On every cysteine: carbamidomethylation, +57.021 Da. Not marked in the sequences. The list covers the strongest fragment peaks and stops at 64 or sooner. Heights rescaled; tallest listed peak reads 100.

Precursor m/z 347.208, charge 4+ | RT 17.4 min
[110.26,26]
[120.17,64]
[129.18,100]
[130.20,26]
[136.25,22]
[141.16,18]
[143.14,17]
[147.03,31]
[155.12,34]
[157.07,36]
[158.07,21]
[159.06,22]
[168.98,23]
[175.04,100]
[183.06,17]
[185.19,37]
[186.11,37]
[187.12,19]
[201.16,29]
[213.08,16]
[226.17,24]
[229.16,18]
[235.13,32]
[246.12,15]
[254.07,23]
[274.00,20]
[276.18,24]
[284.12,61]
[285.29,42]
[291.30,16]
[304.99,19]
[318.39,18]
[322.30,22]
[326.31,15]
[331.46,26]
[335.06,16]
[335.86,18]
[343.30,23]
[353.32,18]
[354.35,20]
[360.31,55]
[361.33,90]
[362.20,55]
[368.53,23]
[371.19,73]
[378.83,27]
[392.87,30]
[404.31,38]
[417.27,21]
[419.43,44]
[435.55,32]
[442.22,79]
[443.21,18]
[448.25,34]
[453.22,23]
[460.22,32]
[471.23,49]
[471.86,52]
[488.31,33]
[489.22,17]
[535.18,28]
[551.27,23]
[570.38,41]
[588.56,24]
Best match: IPPHAGAVVVNRR (very likely, 90%)
Mods: none; Formula: C61H104N22O15; Monoisotopic mass: 1384.8052 Da; Cleavages seen: 2 of 12; Organism: Methylorubrum extorquens; Observed mass: 1384.803 Da; Residues the ladder does not order: I1-P2, P3-R12
Annotated peaks:
[110.26,26] imm H
[120.17,64] ?
[129.18,100] ?
[130.20,26] ?
[136.25,22] ?
[141.16,18] ?
[143.14,17] ?
[147.03,31] ?
[155.12,34] ?
[157.07,36] y1-H2O
[158.07,21] ?
[159.06,22] ?
[168.98,23] ?
[175.04,100] y1
[183.06,17] a2
[185.19,37] ?
[186.11,37] ?
[187.12,19] ?
[201.16,29] ?
[213.08,16] ?
[226.17,24] ?
[229.16,18] ?
[235.13,32] ?
[246.12,15] ?
[254.07,23] ?
[274.00,20] ?
[276.18,24] ?
[284.12,61] ?
[285.29,42] ?
[291.30,16] ?
[304.99,19] ?
[318.39,18] ?
[322.30,22] ?
[326.31,15] ?
[331.46,26] ?
[335.06,16] ?
[335.86,18] ?
[343.30,23] ?
[353.32,18] ?
[354.35,20] ?
[360.31,55] ?
[361.33,90] ?
[362.20,55] ?
[368.53,23] ?
[371.19,73] ?
[378.83,27] ?
[392.87,30] ?
[404.31,38] ?
[417.27,21] ?
[419.43,44] ?
[435.55,32] ?
[442.22,79] ?
[443.21,18] ?
[448.25,34] ?
[453.22,23] ?
[460.22,32] ?
[471.23,49] y9^2 or b10^2
[471.86,52] ?
[488.31,33] ?
[489.22,17] ?
[535.18,28] ?
[551.27,23] ?
[570.38,41] ?
[588.56,24] y11^2

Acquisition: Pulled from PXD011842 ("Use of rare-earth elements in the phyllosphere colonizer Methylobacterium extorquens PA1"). The analysed material came from Methylorubrum extorquens PA1. Experimental condition: strain: PA1; material: bacterial cells. Proteins were cut into peptides with trypsin. Recorded with HCD fragmentation (instrument: Orbitrap Fusion). Fragment m/z values are accurate only to about 0.5.